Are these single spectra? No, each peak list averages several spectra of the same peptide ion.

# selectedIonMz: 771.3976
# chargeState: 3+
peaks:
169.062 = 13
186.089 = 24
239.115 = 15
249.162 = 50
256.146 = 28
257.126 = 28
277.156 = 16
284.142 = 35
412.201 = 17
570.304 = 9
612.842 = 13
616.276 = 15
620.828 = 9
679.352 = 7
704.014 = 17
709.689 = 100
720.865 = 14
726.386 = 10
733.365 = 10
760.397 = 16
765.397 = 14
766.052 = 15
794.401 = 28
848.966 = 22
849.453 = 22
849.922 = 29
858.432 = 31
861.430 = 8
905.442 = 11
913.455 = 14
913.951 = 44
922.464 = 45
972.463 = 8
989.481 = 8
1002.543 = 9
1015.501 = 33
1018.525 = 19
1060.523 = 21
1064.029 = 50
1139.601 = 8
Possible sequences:
#1 YLSDHPKLQGIAQQNSFKHT (90%)
PTMs: none | Molecular formula: C103H158N30O31 | Matched intensity: 33% | Cleavages seen: 8 of 19 | Order taken from the database: Y1-L2, S3-H5, P6-G10, N15-K18, H19-T20
Identified fragments: 257.126 (y2+), 733.365 (y6+), 861.430 (y7+), 989.481 (y8+), 1060.523 (y9+), 848.966 (y15++), 1018.525 (y18++), 679.352 (y18+++), 277.156 (b2+), 616.276 (b5+), 1139.601 (b10+), 570.304 (b10++), 726.386 (b13++), 239.115 (y2-H2O+), 972.463 (y8-NH3+), 249.162 (a2+), 765.397 (p-H2O+++), 849.453 (y15++ isotope)

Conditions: Organism(s): Escherichia coli. Fragment ions were generated by HCD.